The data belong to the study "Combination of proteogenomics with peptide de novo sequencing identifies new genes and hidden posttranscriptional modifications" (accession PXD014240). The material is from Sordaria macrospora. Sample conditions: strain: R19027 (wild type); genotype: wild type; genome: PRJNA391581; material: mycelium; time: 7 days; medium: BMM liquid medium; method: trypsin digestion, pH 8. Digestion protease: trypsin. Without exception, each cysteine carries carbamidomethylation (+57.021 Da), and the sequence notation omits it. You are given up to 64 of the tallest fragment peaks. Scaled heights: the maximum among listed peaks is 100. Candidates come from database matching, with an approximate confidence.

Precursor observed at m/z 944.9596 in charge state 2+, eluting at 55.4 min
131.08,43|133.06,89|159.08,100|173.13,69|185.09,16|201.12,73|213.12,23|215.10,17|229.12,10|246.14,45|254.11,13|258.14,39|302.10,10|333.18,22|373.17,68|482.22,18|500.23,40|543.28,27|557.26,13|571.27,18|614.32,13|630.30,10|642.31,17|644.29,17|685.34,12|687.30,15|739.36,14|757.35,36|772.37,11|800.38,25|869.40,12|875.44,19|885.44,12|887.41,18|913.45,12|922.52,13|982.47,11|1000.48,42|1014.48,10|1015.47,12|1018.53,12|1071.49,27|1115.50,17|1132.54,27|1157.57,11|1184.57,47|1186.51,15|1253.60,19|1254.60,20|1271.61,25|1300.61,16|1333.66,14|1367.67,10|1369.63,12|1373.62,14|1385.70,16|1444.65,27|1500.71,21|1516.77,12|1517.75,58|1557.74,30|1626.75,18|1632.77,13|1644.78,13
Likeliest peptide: SAVDPSSIDAAKDDAISIN
Probability: 0.99
PTMs: none
Molecular formula: C78H129N21O33
Monoisotopic mass: 1887.9062 Da
Precursor mass error: -0.8 ppm
Intensity explained: 39%
Bond coverage: 10 of 18
Protein match: D-lactate dehydratase (SMACR_04729, A0A8S8ZJI7)
Location: 54-72
Species: Sordaria macrospora
Neutral mass: 1887.905 Da
Order not shown by the fragments: S1-A2, P5-S6, D9-A11, K12-I16
Peak annotations: 133.06 [y(1)], 159.08 [b(2)], 229.12 [y(2)-NH3], 246.14 [y(2)], 258.14 [b(3)], 302.10 [int DDA], 333.18 [y(3)], 373.17 [b(4)], 500.23 [int PSSID], 557.26 [b(6)], 571.27 [int PSSIDA], 614.32 [y(6)-H2O], 644.29 [b(7)], 739.36 [b(8)-H2O], 875.44 [y(8)], 1000.48 [y(10)-NH3], 1014.48 [b(11)], 1132.54 [y(11)], 1626.75 [b(17)-NH3]